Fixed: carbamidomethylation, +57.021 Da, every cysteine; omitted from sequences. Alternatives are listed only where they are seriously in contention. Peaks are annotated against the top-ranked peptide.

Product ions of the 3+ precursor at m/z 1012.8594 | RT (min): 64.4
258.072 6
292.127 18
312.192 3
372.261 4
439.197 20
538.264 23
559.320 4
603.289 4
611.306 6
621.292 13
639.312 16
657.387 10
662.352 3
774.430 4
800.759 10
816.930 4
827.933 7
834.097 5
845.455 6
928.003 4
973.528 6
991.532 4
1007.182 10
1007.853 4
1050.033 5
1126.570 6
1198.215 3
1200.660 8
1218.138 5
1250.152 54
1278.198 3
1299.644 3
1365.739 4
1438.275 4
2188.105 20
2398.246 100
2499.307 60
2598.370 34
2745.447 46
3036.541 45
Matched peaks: 372.26 -> y3 | 657.39 -> y6 | 827.93 -> y15++ | 2188.11 -> y20 | 2398.25 -> y22 | 2499.31 -> y23 | 1250.15 -> y23++ | 2598.37 -> y24 | 2745.45 -> y25 | 292.13 -> b2 | 439.20 -> b3 | 538.26 -> b4 | 639.31 -> b5 | 621.29 -> b5-H2O | 1007.18 -> prec-NH3+++ | 3036.54 -> prec | 312.19 -> int. TPL
Shortlist:
1) YQFVTPLTSM(ox)VVTKPQEGEVEVADKPK (high)
Calculated monoisotopic mass: 3035.5525 Da
Explained intensity: 81%

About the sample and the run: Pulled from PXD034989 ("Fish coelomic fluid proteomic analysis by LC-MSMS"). The proteins were cleaved with trypsin. Spectrometer: timsTOF Pro.